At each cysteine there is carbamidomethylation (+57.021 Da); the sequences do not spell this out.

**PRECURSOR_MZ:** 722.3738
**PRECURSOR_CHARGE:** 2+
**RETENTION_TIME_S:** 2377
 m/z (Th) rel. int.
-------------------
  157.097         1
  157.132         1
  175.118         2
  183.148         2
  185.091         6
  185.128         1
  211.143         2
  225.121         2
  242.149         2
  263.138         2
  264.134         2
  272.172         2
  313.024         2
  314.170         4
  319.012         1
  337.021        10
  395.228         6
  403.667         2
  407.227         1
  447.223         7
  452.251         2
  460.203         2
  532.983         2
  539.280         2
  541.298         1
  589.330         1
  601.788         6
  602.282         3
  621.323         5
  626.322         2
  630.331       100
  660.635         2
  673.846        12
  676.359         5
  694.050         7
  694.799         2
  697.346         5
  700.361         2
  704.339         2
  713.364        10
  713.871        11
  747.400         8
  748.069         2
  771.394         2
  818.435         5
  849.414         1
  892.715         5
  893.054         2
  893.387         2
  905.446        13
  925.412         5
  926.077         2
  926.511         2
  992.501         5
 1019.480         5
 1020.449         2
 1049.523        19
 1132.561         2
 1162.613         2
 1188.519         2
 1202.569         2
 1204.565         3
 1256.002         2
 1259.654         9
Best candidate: PSPLGSSAASTALER
Match probability: 99%
Chemical formula: C60H102N18O23
Monoisotopic mass: 1442.7365 Da
Precursor mass error: -2.4 ppm
Explained intensity: 67%
Protein: F-BAR domain only protein 1 (FCHO1, O14526)
Position in protein: 586-600
Protein's organism: Homo sapiens
Labelled peaks: a2 157.097 | internal AL-CO 157.132 | y1 175.118 | internal PL-CO 183.148 | b2 185.091 | internal AL 185.128 | internal PL 211.143 | b3-H2O 264.134 | internal ALE 314.170 | b4 395.228 | b5 452.251 | b6 539.280 | y5 589.330 | y13-H2O++ 621.323 | b7 626.322 | y13++ 630.331 | y14++ 673.846 | y6 676.359 | b8 697.346 | precursor-H2O++ 713.364 | precursor-NH3++ 713.871 | y7 747.400 | y8 818.435 | y10 992.501 | y11 1049.523 | y12 1162.613 | y13 1259.654

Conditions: Biological source: Homo sapiens. The fragments were produced by HCD.